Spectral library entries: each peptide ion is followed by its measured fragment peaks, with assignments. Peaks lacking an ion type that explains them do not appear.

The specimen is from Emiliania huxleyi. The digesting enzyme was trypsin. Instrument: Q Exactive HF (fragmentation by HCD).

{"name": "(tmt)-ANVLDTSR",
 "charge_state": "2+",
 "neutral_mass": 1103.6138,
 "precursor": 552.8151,
 "peak_list": {"112.087": [9, "R-NH3 immonium"], "157.109": [5, "y(1)-H2O"], "158.093": [34, "y(1)-NH3"], "161.092": [2, "int TS-CO"], "171.077": [3, "int TS-H2O"], "175.119": [72, "y(1)"], "186.124": [5, "int NV-CO"], "189.087": [5, "int TS"], "214.119": [4, "int NV"], "229.119": [3, "int LD"], "230.170": [100, "cleaved tag"], "244.141": [2, "y(2)-H2O"], "245.125": [10, "y(2)-NH3"], "262.151": [6, "y(2)"], "273.213": [17, "a(1)"], "301.208": [25, "b(1)"], "327.203": [2, "int NVL"], "345.188": [9, "y(3)-H2O"], "346.172": [4, "y(3)-NH3"], "363.199": [65, "y(3)"], "387.256": [5, "a(2)"], "415.250": [38, "b(2)"], "461.200": [3, "y(4)-NH3"], "478.227": [3, "y(4)"], "486.324": [21, "a(3)"], "514.319": [33, "b(3)"], "591.310": [3, "y(5)"], "627.403": [10, "b(4)"], "742.430": [22, "b(5)"], "787.397": [2, "y(7)-NH3"], "804.421": [3, "y(7)"]}}
Assignment confidence: secure

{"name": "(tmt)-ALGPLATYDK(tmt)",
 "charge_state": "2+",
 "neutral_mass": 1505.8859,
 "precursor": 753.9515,
 "peak_list": {"136.076": [10, "Y immonium"], "230.170": [100, "cleaved tag"], "273.213": [13, "a(1)"], "301.208": [18, "b(1)"], "376.276": [26, "y(1)"], "386.297": [3, "a(2)"], "414.292": [9, "b(2)"], "471.313": [6, "b(3)"], "491.303": [1, "y(2)"], "653.456": [2, "a(5)"], "654.366": [2, "y(3)"], "681.449": [2, "b(5)"], "826.451": [1, "y(5)"], "1036.584": [1, "y(7)"], "1093.610": [1, "y(8)"]}}
Assignment confidence: secure

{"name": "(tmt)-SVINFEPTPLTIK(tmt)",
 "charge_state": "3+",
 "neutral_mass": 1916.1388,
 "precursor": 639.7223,
 "peak_list": {"102.056": [12, "E immonium"], "120.081": [92, "F immonium"], "171.113": [26, "int PT-CO"], "181.097": [23, "int PT-H2O"], "183.150": [80, "int PL-CO"], "187.144": [6, "int LT-CO"], "197.129": [3, "int LT-H2O"], "199.108": [13, "int PT"], "209.092": [20, "int EP-H2O"], "211.145": [31, "int PL"], "215.139": [5, "int LT"], "227.103": [4, "int EP"], "228.134": [1, "int IN"], "230.171": [56, "cleaved tag"], "234.124": [3, "int NF-CO"], "249.124": [1, "int FE-CO"], "262.119": [1, "int NF"], "277.118": [6, "int FE"], "289.208": [6, "a(1)"], "294.182": [20, "int TPL-H2O"], "312.192": [14, "int TPL"], "317.203": [27, "b(1)"], "343.245": [7, "y(4)-H2O²⁺"], "359.250": [3, "y(1)-NH3"], "376.276": [100, "y(1)"], "388.276": [16, "a(2)"], "391.771": [15, "y(5)-H2O²⁺"], "398.260": [6, "b(2)-H2O"], "400.776": [9, "y(5)²⁺"], "416.271": [55, "b(2)"], "489.360": [49, "y(2)"], "501.361": [6, "a(3)"], "529.356": [32, "b(3)"], "572.398": [2, "y(3)-H2O"], "590.408": [83, "y(3)"], "615.404": [7, "a(4)"], "625.386": [1, "b(4)-H2O"], "643.398": [71, "b(4)"], "685.482": [3, "y(4)-H2O"], "703.492": [15, "y(4)"], "762.472": [6, "a(5)"], "790.467": [16, "b(5)"], "800.545": [20, "y(5)"], "891.514": [4, "a(6)"], "919.509": [20, "b(6)"], "998.646": [3, "y(7)"]}}
Assignment confidence: secure

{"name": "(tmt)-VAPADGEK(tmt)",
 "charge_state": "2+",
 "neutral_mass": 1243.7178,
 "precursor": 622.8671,
 "peak_list": {"141.102": [2, "int AP-CO"], "169.097": [2, "int AP"], "230.170": [100, "cleaved tag"], "284.125": [3, "int PAD"], "301.244": [29, "a(1)"], "329.239": [43, "b(1)"], "372.281": [6, "a(2)"], "376.276": [21, "y(1)"], "400.276": [24, "b(2)"], "423.232": [1, "y(6)²⁺"], "505.319": [1, "y(2)"], "562.340": [28, "y(3)"], "568.366": [2, "b(4)"], "677.367": [3, "y(4)"], "683.393": [8, "b(5)"], "748.405": [2, "y(5)"], "845.457": [12, "y(6)"], "869.458": [1, "b(7)"], "916.494": [7, "y(7)"]}}
Assignment confidence: secure

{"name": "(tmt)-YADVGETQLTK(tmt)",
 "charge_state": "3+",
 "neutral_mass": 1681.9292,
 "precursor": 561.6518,
 "peak_list": {"101.072": [7, "Q immonium"], "102.055": [9, "E immonium"], "136.076": [4, "Y immonium"], "159.077": [4, "int AD-CO"], "187.072": [13, "int AD"], "212.103": [11, "int TQ-H2O"], "230.114": [19, "int TQ"], "230.170": [100, "cleaved tag"], "239.166": [2, "y(2)²⁺"], "270.109": [11, "int GET-H2O"], "288.119": [2, "int GET"], "350.732": [3, "y(4)-H2O²⁺"], "359.249": [2, "y(1)-NH3"], "365.239": [6, "a(1)"], "376.276": [79, "y(1)"], "393.234": [13, "b(1)"], "436.276": [3, "a(2)"], "459.313": [3, "y(2)-H2O"], "464.271": [10, "b(2)"], "477.324": [87, "y(2)"], "572.397": [4, "y(3)-H2O"], "579.298": [86, "b(3)"], "590.408": [27, "y(3)"], "650.370": [3, "a(4)"], "678.366": [27, "b(4)"], "701.440": [5, "y(4)-NH3"], "718.467": [2, "y(4)"], "735.388": [27, "b(5)"], "836.436": [3, "a(6)"], "864.430": [12, "b(6)"], "947.466": [3, "b(7)-H2O"]}}
Assignment confidence: secure

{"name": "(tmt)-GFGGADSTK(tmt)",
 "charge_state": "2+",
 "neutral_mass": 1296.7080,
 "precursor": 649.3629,
 "peak_list": {"120.081": [3, "F immonium"], "230.170": [100, "cleaved tag"], "259.197": [7, "a(1)"], "287.192": [19, "b(1)"], "376.276": [24, "y(1)"], "406.265": [13, "a(2)"], "434.260": [8, "b(2)"], "459.312": [1, "y(2)-H2O"], "477.323": [7, "y(2)"], "491.282": [5, "b(3)"], "520.308": [2, "a(4)"], "546.344": [1, "y(3)-H2O"], "548.303": [7, "b(4)"], "564.355": [24, "y(3)"], "591.345": [5, "a(5)"], "619.340": [4, "b(5)"], "640.355": [1, "p-H2O²⁺"], "679.382": [3, "y(4)"], "734.367": [20, "b(6)"], "750.419": [1, "y(5)"], "807.440": [2, "y(6)"], "821.399": [3, "b(7)"], "864.463": [4, "y(7)"], "894.449": [1, "a(8)"], "922.444": [2, "b(8)"], "1011.527": [1, "y(8)"]}}
Assignment confidence: secure